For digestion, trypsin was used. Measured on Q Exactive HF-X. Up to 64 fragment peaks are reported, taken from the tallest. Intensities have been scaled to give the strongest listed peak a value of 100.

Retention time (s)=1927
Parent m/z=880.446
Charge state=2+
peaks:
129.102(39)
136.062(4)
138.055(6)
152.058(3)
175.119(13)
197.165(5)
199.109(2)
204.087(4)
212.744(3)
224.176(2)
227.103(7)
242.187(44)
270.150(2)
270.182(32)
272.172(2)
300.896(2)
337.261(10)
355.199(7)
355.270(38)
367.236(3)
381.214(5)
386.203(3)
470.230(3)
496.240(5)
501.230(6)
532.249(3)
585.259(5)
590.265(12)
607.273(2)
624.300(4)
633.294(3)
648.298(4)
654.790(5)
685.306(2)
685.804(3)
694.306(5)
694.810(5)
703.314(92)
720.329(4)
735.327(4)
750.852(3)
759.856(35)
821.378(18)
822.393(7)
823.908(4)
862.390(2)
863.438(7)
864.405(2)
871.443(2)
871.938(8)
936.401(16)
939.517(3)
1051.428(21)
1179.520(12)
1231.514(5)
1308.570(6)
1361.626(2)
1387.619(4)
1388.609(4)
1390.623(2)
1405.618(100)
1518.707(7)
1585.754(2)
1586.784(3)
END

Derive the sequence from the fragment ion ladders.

The precursor at m/z 880.446, charge 2+, has a neutral mass of 1758.877 Da.

For the y series, read from the C-terminus and start from water plus a proton (19.018):
y1 175.119: +156.101 = R
y(n) 532.249: +357.130 = an unassigned stretch
y(n) 633.294: +101.045 = T
y(n) 720.329: +87.035 = S
y(n) 821.378: +101.049 = T
y(n) 936.401: +115.023 = D
y(n) 1051.428: +115.027 = perhaps D
y(n) 1179.520: +128.092 = K
y(n) 1308.570: +129.050 = E
y(n) 1405.618: +97.048 = P
y(n) 1518.707: +113.089 = L/I
The gap from the last y ion to the whole peptide (MH+) is 241.18, which corresponds to a gap that fits K + L/I (order open)

b fragments, read from the N-terminus, starting with one proton (1.007):
b2 242.187: +241.180 = a gap that fits K + L/I (order open)
b3 355.270: +113.083 = L/I
b(n) 939.517: +584.247 = an unassigned stretch
b(n) 1585.754: +646.237 = an unassigned stretch
Beyond the last b ion, up to the whole peptide (MH+, less water): 156.12 = R

These steps get as far as {241.180}LPEK{115.027}DTST{357.130}R, leaving the gaps open. L = Leu or Ile.

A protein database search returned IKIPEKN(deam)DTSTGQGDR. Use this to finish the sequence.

The gap of 241.180 is IK, calculated 241.179.
The gap of 115.027 is N(deam), calculated 115.027.
The gap of 357.130 is GQGD, calculated 357.128.
Calculated mass 1758.875 Da; observed 1758.877 Da.

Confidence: 99%
Peaks accounted for: {"y1": 175.12, "int(PE-CO)": 199.11, "b2-H2O": 224.18, "int(PE)": 227.10, "b2": 242.19, "b3-H2O": 337.26, "int(PEK)": 355.20, "b3": 355.27, "y5": 532.25, "y11++": 590.27, "y6": 633.29, "y12++": 654.79, "y13-H2O++": 694.31, "y13-H2O++ iso1": 694.81, "y13++": 703.31, "y7": 720.33, "y14-H2O++": 750.85, "y14++": 759.86, "y8": 821.38, "y15++": 823.91, "precursor-H2O++": 871.44, "precursor-NH3++": 871.94, "y9": 936.40, "b8": 939.52, "y10": 1051.43, "y11": 1179.52, "y12": 1308.57, "y13-H2O": 1387.62, "y13-NH3": 1388.61, "y13": 1405.62, "y14": 1518.71, "b15": 1585.75}